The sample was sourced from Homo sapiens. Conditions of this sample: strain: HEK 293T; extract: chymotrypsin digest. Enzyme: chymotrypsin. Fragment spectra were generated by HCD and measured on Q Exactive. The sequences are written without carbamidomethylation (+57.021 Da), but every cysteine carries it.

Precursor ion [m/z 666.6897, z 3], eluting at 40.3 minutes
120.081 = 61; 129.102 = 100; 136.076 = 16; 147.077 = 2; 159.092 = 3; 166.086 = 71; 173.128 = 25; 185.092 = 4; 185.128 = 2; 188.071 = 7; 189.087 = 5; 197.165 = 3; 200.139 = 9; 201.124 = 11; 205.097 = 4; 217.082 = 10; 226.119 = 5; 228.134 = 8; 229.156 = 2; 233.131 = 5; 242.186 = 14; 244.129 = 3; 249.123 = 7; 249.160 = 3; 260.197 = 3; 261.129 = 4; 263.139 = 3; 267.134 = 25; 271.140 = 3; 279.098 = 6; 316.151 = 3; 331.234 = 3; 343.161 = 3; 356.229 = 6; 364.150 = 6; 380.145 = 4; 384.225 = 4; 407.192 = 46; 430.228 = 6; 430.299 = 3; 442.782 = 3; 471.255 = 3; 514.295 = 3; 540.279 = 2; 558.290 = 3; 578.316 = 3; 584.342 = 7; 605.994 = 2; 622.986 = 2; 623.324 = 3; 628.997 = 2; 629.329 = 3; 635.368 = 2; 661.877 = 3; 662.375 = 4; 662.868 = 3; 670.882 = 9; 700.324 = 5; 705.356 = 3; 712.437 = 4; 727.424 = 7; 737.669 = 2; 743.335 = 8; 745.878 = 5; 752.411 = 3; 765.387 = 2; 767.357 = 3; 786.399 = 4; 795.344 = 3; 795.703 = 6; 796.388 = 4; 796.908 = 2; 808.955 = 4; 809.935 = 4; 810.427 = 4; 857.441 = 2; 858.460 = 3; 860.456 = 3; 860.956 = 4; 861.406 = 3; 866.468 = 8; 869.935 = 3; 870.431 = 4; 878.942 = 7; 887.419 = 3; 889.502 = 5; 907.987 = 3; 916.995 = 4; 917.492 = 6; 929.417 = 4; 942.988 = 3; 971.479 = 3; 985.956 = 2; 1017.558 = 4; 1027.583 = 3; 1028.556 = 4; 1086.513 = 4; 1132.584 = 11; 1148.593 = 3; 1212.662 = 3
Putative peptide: IKNLDKSIDNKALYDTF (prob. 99%)
Mods: none; Elemental formula: C90H144N22O29; Precursor mass error: +0.2 ppm; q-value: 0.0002; Precursor neutral mass: 1997.047 Da
Marked peaks: 120.081 imm(F), 136.076 imm(Y), 166.086 y1, 242.186 b2, 249.123 y2-H2O, 267.134 y2, 316.151 internal-SID, 343.161 internal-NLD, 356.229 b3, 364.150 y3-H2O, 380.145 internal-YDT, 471.255 internal-KNLD, 514.295 b9²⁺, 584.342 b5, 628.997 y16³⁺, 629.329 y16³⁺ M+1, 635.368 b11²⁺, 661.877 b12-H2O²⁺, 662.375 b12-NH3²⁺, 670.882 b12²⁺, 712.437 b6, 727.424 b13²⁺, 765.387 y13²⁺, 808.955 b14²⁺, 857.441 y7, 866.468 b15²⁺, 869.935 y15-H2O²⁺, 870.431 y15-NH3²⁺, 878.942 y15²⁺, 907.987 b16-H2O²⁺, 916.995 b16²⁺, 917.492 b16²⁺ M+1, 942.988 y16²⁺, 971.479 y8, 1027.583 b9, 1086.513 y9